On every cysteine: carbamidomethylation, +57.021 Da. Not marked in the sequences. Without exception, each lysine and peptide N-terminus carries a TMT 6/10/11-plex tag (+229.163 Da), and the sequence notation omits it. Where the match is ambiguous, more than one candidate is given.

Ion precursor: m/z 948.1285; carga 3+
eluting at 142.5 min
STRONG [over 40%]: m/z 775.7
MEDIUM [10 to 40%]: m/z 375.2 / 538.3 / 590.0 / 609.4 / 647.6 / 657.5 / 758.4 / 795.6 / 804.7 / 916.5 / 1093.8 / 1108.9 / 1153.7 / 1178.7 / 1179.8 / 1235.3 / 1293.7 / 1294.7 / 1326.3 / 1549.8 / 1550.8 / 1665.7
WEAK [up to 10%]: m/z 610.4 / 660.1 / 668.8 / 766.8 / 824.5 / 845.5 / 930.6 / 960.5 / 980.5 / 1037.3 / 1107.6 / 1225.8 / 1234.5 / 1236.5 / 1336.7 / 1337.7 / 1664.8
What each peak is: 375.2 y3; 538.3 y4; 609.4 y5; 795.6 y7; 980.5 y9; 1178.7 y11; 590.0 y11 2+; 1293.7 y12; 647.6 y12 2+; 804.7 y15 2+; 758.4 b5; 845.5 b6; 960.5 b7; 1107.6 b8; 1336.7 b10; 1549.8 b12; 775.7 b12 2+; 1664.8 b13; 1234.5 b21 2+; 1108.9 b19-H2O 2+; 1225.8 b21-H2O 2+; 610.4 y5 13C; 1179.8 y11 13C; 1294.7 y12 13C; 1550.8 b12 13C
Best match: N(+0.98)GNELSDFQTNVDPTGQSVAYSIR, probability 0.90; NGN(+0.98)ELSDFQTNVDPTGQSVAYSIR, probability 0.05
The doubt is over which residue is modified.
Monoisotopic mass: 2841.3620 Da
Error: +0.6 ppm
Matched intensity: 72%
Bond coverage: 13 of 23
Protein: Signal-regulatory protein gamma (SIRPG, Q9P1W8)
Measured neutral mass: 2841.364 Da
Order taken from the database: N1-L5, N11-V12, P14-T15, G16-Q17, S18-V19, S22-R24

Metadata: Taxon: Homo sapiens. The protease here was trypsin. The mass spectrometer used was Orbitrap Fusion Lumos, with CID as the fragmentation method. Low-resolution MS/MS; allow 0.5 m/z on fragment masses.